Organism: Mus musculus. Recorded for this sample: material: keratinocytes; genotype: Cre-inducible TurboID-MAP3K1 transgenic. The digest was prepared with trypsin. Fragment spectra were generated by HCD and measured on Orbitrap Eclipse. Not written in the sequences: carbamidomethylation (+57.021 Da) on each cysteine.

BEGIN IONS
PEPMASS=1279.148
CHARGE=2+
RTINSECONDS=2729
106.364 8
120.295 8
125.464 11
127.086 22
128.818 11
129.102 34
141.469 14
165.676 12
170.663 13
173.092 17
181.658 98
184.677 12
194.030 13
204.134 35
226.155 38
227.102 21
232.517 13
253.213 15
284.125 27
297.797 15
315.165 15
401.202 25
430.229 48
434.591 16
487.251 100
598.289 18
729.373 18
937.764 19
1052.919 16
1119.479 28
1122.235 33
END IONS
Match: ATIDVSGPKLDIETSDVSLEGPEGK (90%)
Formula: C109H181N27O43
Calculated monoisotopic mass: 2556.2807 Da
Bond coverage: 6 of 24
From protein: AHNAK nucleoprotein (Ahnak, E9Q616)
Protein positions: 1152-1176
Precursor neutral mass: 2556.281 Da
Residues the ladder does not order: A1-T2, I3-D4, V5-S18, L19-E20, P22-E23, G24-K25
Peak labels: y1-H2O (129.10), b2 (173.09), y2 (204.13), int(EGP) (284.13), y3-H2O (315.17), b4 (401.20), y4 (430.23), y5 (487.25), y7 (729.37)